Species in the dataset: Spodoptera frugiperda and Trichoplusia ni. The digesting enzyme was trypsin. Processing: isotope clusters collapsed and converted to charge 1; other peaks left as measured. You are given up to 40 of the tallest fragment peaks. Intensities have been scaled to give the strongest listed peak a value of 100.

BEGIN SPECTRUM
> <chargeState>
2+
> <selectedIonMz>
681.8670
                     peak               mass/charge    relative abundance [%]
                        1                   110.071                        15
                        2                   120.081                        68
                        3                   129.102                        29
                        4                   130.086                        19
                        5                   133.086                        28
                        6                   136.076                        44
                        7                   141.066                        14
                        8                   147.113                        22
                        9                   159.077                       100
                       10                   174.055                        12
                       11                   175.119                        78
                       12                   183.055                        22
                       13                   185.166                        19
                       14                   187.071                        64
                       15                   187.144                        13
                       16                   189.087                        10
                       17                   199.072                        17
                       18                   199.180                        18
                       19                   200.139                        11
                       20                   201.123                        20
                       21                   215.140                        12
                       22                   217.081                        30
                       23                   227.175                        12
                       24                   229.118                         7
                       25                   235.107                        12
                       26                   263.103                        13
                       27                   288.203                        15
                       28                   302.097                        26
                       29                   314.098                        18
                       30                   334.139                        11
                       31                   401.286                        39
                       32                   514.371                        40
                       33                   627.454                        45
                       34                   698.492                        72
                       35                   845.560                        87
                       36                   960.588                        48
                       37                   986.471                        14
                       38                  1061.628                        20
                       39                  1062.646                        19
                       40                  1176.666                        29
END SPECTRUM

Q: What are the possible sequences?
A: DADTDFALILLR - confident, 99%

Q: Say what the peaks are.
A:
175.119	y1 +R
288.203	y2 +L
401.286	y3 +L
514.371	y4 +I
627.454	y5 +L
698.492	y6 +A
845.560	y7 +F
960.588	y8 +D
1061.628	y9 +T
1176.666	y10 +D
187.071	b2 +DA
302.097	b3 +D
159.077	a2
189.087	internal-DT-CO
199.072	internal-DT-H2O
199.180	internal-LI-CO
217.081	internal-DT
227.175	internal-LI
235.107	internal-DF-CO
263.103	internal-DF
334.139	internal-DFA
120.081	F immonium

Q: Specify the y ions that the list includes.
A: y1, y2, y3, y4, y5, y6, y7, y8, y9 and y10.

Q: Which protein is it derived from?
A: RNA helicase (LOC118270231, A0A9R0DV37, Spodoptera frugiperda), residues 517 to 528; the same sequence is also encoded elsewhere (other genes: 3).